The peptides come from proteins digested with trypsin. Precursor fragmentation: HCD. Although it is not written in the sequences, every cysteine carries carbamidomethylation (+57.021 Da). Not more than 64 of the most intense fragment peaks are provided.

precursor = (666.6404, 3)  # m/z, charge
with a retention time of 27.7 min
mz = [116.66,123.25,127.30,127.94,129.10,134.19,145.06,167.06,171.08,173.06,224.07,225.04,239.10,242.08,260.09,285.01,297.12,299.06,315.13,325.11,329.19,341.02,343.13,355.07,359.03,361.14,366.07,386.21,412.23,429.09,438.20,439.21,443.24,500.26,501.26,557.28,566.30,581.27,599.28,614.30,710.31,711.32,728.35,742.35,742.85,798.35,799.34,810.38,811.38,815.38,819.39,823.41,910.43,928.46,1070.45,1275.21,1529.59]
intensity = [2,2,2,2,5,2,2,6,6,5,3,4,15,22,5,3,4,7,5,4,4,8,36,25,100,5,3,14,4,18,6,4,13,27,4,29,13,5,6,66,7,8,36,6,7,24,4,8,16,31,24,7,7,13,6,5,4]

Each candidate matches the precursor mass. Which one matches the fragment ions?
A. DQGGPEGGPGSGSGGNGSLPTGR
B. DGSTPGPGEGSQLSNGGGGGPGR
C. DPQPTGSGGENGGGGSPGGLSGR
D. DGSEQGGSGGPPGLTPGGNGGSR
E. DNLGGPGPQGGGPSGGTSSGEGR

Pick B, DGSTPGPGEGSQLSNGGGGGPGR.

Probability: 99%
Ions assigned: 329.19 y3 +PGR, 386.21 y4 +G, 443.24 y5 +G, 500.26 y6 +G, 557.28 y7 +G, 614.30 y8 +G, 728.35 y9 +N, 815.38 y10 +S, 928.46 y11 +L, 742.35 y17^2, 819.39 y19^2 +PG, 173.06 b2 +DG, 260.09 b3 +S, 361.14 b4 +T, 1070.45 b12, 711.32 y9-NH3, 798.35 y10-NH3, 810.38 y19-H2O^2, 242.08 b3-H2O, 343.13 b4-H2O, 145.06 a2, 438.20 internal PGPGE, 742.85 y17^2 M+1